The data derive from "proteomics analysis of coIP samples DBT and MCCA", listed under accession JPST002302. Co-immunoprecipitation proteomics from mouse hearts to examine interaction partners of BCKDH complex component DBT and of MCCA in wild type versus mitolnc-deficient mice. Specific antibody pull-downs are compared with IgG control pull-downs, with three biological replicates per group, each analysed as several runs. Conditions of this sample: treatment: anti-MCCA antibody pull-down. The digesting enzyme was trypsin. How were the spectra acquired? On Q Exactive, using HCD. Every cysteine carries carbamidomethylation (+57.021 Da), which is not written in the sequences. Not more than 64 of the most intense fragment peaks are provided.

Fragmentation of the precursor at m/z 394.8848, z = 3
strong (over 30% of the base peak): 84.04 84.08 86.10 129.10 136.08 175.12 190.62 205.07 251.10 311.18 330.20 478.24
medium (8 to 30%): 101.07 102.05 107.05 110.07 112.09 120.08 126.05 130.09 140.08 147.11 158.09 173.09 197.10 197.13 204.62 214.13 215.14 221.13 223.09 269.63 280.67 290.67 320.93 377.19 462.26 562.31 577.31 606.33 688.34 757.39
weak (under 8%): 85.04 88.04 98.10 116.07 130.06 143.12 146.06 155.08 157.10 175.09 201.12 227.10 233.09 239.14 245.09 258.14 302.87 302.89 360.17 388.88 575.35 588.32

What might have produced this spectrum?
GRPPPTVTW(ox)R - 90%

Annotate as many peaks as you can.
b3+ (311.18); y1+ (175.12); y3+ (478.24); b2-NH3+ (197.10); b2+ (214.13); y2+ (377.19); y4+ (577.31); y6-H2O+ (757.39); b6+ (606.33); imm R-NH3 (112.09); y1-NH3+ (158.09); b4++ (204.62); y2-NH3+ (360.17); parent-H2O+++ (388.88); b6-H2O+ (588.32)